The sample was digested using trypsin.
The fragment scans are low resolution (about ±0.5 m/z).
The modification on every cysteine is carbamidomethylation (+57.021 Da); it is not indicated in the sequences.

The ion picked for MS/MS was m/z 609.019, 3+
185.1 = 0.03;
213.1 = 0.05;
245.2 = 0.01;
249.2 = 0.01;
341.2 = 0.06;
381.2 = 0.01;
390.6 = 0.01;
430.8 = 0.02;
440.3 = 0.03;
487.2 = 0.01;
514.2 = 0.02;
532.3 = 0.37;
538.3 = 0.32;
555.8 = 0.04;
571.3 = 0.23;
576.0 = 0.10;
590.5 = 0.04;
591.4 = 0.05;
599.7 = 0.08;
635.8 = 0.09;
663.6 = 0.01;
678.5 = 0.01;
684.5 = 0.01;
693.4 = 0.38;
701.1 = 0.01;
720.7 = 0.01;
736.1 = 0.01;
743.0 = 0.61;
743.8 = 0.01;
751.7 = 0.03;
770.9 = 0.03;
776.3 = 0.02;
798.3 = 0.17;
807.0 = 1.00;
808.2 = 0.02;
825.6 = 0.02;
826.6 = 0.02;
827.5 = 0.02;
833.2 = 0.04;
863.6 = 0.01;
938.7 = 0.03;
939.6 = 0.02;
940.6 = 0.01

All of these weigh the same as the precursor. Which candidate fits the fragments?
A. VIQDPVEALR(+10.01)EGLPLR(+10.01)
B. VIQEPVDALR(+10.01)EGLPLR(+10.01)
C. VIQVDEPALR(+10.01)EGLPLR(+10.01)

C, peptide VIQVDEPALR(+10.01)EGLPLR(+10.01).

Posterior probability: 99%
Ion assignments: 213.1 -> b2, 341.2 -> b3, 440.3 -> b4, 538.3 -> y14+++ or b5-NH3, 571.3 -> y10++, 576.0 -> y15+++, 635.8 -> y11++, 693.4 -> y12++, 743.0 -> y13++, 798.3 -> y14-H2O++ or y14-NH3++, 807.0 -> y14++